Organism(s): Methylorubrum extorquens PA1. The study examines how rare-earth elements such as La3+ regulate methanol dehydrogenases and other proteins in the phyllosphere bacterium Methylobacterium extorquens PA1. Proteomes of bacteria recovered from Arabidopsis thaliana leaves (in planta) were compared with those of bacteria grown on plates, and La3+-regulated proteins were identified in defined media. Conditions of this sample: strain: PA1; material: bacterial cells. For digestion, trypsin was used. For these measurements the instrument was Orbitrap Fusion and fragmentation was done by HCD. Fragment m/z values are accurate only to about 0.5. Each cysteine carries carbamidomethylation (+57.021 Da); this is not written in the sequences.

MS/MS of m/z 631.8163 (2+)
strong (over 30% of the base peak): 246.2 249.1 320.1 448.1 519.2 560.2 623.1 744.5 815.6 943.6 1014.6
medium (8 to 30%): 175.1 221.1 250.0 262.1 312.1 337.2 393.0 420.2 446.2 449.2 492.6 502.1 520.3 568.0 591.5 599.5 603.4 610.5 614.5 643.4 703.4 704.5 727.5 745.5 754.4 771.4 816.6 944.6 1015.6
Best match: (-17.03)-QHAQALANAEAR 99%
Formula: C52H83N19O18 | Precursor mass error: +1.3 ppm | Observed mass: 1261.618 Da
Fragment assignments:
y1	175.1
a2	221.1
y2	246.2
b2	249.1
b3	320.1
a4	420.2
y4	446.2
b4	448.1
b4 13C	449.2
b5-NH3	502.1
b5	519.2
b5 13C	520.3
y5	560.2
precursor-H2O++	623.1
b7	703.4
y7	744.5
y7 13C	745.5
y8	815.6
y8 13C	816.6
y9	943.6
y9 13C	944.6
y10	1014.6
y10 13C	1015.6